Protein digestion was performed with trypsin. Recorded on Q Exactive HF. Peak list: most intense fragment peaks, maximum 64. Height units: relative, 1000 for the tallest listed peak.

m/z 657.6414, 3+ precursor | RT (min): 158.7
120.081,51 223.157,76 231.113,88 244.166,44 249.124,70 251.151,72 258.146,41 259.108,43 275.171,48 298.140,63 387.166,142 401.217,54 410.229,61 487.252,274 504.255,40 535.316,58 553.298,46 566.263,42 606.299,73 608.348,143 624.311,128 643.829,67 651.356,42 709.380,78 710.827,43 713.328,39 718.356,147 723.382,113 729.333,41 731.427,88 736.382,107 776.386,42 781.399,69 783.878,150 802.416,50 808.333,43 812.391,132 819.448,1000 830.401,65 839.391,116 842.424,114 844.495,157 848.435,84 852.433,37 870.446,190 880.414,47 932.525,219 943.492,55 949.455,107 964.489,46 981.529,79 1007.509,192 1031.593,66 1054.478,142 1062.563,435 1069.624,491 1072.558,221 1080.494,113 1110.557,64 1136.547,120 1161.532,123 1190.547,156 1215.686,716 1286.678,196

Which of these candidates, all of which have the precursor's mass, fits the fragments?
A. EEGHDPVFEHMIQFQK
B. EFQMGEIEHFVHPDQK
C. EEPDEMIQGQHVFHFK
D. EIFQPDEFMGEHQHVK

EFQMGEIEHFVHPDQK, listed as B.

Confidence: high
Fragment assignments: 120.081 (immonium F), 249.124 (a2), 258.146 (y2-17), 259.108 (b2-18), 275.171 (y2), 387.166 (b3-18), 487.252 (y4), 504.255 (y8(2+)), 606.299 (y5-18), 624.311 (y5), 718.356 (y12(2+)), 723.382 (y6), 783.878 (y13(2+)), 839.391 (y14-17(2+)), 852.433 (y7-18), 870.446 (y7), 1007.509 (y8), 1136.547 (y9)